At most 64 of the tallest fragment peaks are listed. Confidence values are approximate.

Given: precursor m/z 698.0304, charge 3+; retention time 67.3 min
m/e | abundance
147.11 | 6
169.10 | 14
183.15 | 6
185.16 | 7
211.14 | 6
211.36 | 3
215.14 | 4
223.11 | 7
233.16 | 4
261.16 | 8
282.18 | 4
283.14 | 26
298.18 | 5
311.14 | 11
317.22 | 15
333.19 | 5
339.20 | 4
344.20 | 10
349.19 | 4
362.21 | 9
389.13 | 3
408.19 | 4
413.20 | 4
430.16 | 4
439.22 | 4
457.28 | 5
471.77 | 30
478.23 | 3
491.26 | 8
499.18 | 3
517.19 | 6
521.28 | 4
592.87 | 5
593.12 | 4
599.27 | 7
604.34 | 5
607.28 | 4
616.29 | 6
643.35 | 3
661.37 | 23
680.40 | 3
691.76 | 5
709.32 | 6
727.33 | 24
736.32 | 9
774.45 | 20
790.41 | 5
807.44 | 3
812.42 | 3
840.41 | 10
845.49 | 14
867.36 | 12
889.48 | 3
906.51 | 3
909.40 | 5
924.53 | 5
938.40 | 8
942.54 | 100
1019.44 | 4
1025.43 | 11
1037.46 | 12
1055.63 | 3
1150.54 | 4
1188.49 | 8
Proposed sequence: YFPLSN[+0.9840]GEQIPALGLGTWK - 0.95
Intensity explained: 60%; Backbone bonds with an ion: 13 of 18; Source protein: Aldo/keto reductase slr0942 (slr0942, P74308); Organism: Synechocystis sp.; Observed mass: 2091.069 Da; Residues the ladder does not order: Y1-F2, S5-E8, G16-T17
Fragment annotation: 147.11 is y1, 169.10 is int PA, 183.15 is int PL-CO, 211.14 is int PL, 282.18 is int IPA, 283.14 is a2, 298.18 is int PLS, 311.14 is b2, 333.19 is y2, 339.20 is int QIP, 389.13 is int SN[+0.9840]GE, 408.19 is b3, 413.20 is int PLSN[+0.9840], 430.16 is int N[+0.9840]GEQ, 471.77 is y9^2, 491.26 is y4, 521.28 is b4, 599.27 is int PLSN[+0.9840]GE, 604.34 is y5, 661.37 is y6, 774.45 is y7, 845.49 is y8, 909.40 is b8, 924.53 is y9-H2O, 942.54 is y9, 1019.44 is b9-H2O, 1037.46 is b9, 1055.63 is y10, 1150.54 is b10

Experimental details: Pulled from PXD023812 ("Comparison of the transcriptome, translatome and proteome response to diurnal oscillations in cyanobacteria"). Sample source (organism): Synechocystis sp. PCC 6803 substr. GT-I. Recorded for this sample: strain: PCC 6803 substrain GT-I; material: cells; medium: BG-11; setting: turbidostat photobioreactor, artificial day-night light regime, 7% CO2. The digestion used trypsin. The instrument was Q Exactive HF, and the fragmentation method was HCD.